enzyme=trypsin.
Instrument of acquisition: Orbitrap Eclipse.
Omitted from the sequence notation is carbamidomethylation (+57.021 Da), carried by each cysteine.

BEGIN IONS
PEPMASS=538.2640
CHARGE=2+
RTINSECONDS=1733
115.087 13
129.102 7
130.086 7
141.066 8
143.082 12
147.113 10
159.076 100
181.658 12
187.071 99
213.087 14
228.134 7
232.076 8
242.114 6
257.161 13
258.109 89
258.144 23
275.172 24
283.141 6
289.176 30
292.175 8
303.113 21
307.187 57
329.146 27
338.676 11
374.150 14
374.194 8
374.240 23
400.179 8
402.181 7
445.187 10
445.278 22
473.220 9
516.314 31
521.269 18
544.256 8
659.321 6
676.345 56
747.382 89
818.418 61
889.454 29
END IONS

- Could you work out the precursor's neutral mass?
  Computed: 1074.513 Da. Method: (m/z − 1.00728) × 2.

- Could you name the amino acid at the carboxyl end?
  Lysine, i.e. K.

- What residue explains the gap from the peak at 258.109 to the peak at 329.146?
  Gap of 71.037 observed, consistent with residue mass 71.037 for alanine (A).

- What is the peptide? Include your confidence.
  {"DAAAACAAVQK": "99%"}

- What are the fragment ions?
  115.09 (int. AA-CO) | 129.10 (y1-H2O) | 130.09 (y1-NH3) | 143.08 (int. AA) | 147.11 (y1) | 159.08 (a2) | 187.07 (b2) | 228.13 (int. VQ) | 232.08 (int. AC) | 257.16 (y2-H2O) | 258.11 (b3) | 258.14 (y2-NH3) | 275.17 (y2) | 303.11 (int. AAC) | 329.15 (b4) | 338.68 (y6(2+)) | 374.15 (int. AAAC) | 374.19 (y7(2+)) | 374.24 (y3) | 400.18 (b5) | 402.18 (int. CAAV) | 445.28 (y4) | 516.31 (y5) | 659.32 (y6-NH3) | 676.35 (y6) | 747.38 (y7) | 818.42 (y8) | 889.45 (y9)